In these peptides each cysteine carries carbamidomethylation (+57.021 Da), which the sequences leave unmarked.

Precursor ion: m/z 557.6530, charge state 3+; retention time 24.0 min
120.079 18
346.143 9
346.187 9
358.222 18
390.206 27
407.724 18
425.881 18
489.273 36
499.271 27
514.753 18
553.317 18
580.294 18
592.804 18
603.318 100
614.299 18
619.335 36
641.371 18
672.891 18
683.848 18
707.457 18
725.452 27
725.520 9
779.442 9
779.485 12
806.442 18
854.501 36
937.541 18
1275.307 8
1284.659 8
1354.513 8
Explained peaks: 390.206 (y3); 489.273 (y4); 603.318 (y5); 641.371 (b11++); 725.452 (b6); 854.501 (b7); 937.541 (b8-H2O); 1284.659 (y11-NH3)
What it could be:
1. KIQEILETLNVQSR (0.90)
Formula: C72H127N21O24
Calculated mass: 1669.9363 Da
Matched intensity: 43%
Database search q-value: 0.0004
Precursor neutral mass: 1669.937 Da
Order not fixed by the main ion series: K1-L6, T8-L9, Q12-R14

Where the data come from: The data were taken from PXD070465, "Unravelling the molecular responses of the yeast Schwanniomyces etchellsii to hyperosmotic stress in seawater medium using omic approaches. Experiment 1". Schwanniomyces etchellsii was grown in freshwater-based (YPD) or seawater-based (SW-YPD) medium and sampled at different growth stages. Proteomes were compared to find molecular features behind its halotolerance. The sample: organism: Schwanniomyces etchellsii; strain: CECT 11406; material: yeast cells. The digestion used trypsin. Measured on TripleTOF 6600+.